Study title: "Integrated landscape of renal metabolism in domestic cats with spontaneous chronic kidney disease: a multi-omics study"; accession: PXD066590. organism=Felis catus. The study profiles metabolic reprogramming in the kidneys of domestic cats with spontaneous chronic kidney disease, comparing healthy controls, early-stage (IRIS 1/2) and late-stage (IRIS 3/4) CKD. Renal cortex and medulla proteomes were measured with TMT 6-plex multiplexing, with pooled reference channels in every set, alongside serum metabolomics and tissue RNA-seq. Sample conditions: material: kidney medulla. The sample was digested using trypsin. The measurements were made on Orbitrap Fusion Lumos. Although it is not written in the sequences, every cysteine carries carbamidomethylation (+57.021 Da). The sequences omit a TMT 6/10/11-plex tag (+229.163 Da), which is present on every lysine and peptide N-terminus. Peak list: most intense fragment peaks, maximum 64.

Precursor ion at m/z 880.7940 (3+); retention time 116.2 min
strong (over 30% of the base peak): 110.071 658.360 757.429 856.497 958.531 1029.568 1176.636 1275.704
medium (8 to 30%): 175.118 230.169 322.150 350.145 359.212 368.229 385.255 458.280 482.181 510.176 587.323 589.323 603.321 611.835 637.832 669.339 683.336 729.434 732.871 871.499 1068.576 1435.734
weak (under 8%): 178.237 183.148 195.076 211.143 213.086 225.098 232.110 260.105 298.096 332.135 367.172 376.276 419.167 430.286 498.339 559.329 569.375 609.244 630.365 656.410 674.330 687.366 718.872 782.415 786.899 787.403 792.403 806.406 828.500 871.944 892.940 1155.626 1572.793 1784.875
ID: EVEAVVPDHCVFASNTSALPIR (very high)
PTMs: only the fixed ones; Formula: C113[13C]4H187N30[15N]O36S; Theoretical neutral mass: 2639.3580 Da; Mass error: +0.8 ppm; Matched intensity: 86%; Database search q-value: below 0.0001; Protein match: enoyl-CoA hydratase (HADHA, A0ABI7XMS2); Protein positions: 461-482; Neutral mass: 2639.360 Da; Stretches of unproven order: P7-D8, N15-T16, P20-I21
Explained peaks: 175.118 = y1; 385.255 = y3; 498.339 = y4; 569.375 = y5; 656.410 = y6; 871.499 = y8; 958.531 = y9; 1029.568 = y10; 1176.636 = y11; 1275.704 = y12; 1435.734 = y13; 1572.793 = y14; 786.899 = y14 2+; 1784.875 = y16; 892.940 = y16 2+; 359.212 = b1; 458.280 = b2; 587.323 = b3; 658.360 = b4; 757.429 = b5; 856.497 = b6; 1068.576 = b8; 603.321 = b9 2+; 683.336 = b10 2+; 732.871 = b11 2+; 806.406 = b12 2+; 368.229 = y3-NH3; 674.330 = b10-H2O 2+; 430.286 = a2; 559.329 = a3; 630.365 = a4; 729.434 = a5; 828.500 = a6; 183.148 = LP-CO internal; 211.143 = LP internal; 213.086 = PD internal; 232.110 = CV-CO internal; 260.105 = CV internal; 298.096 = HC internal; 350.145 = PDH internal; 510.176 = PDHC internal; 609.244 = PDHCV internal; 110.071 = immonium H; 230.169 = whole tag; 787.403 = y14 2+ 13C